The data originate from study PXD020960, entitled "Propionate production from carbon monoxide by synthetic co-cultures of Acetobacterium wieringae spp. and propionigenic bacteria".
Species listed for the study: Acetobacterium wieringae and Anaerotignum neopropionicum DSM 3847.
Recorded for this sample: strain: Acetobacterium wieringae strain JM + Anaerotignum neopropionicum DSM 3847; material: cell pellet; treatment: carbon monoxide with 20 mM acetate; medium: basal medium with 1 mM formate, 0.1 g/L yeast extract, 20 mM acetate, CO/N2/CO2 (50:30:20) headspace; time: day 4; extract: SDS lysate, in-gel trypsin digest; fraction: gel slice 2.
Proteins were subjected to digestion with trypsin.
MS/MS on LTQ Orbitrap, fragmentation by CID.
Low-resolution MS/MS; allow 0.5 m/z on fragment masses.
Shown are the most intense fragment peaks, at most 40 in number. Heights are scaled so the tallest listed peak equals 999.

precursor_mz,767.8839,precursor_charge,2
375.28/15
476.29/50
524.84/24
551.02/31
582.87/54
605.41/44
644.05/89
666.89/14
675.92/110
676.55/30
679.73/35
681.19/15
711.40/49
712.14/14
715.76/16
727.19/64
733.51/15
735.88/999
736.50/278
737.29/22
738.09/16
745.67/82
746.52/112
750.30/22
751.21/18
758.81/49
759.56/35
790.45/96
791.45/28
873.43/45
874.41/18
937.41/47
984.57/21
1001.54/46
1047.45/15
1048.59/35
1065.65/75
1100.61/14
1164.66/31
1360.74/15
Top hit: IAGEVQM[+15.9949]GKETAER (prob. 99%)
Modified residues: oxidation on M7 | Monoisotopic mass: 1533.7457 Da | Error: +4.9 ppm | Intensity explained: 24% | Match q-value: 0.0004 | Measured neutral mass: 1533.753 Da | Order not shown by the fragments: G3-E4, A12-E13
What each peak is: 375.28 -> y3+ +AER, 476.29 -> y4+ +T, 605.41 -> y5+ +E, 733.51 -> y6+ +K, 790.45 -> y7+ +G, 937.41 -> y8+ +M[+15.9949], 1065.65 -> y9+ +Q, 1164.66 -> y10+ +V, 582.87 -> y10++, 675.92 -> y12++ +GE, 711.40 -> y13++ +A, 1360.74 -> b13+, 1048.59 -> y9-NH3+, 791.45 -> y7+ isotope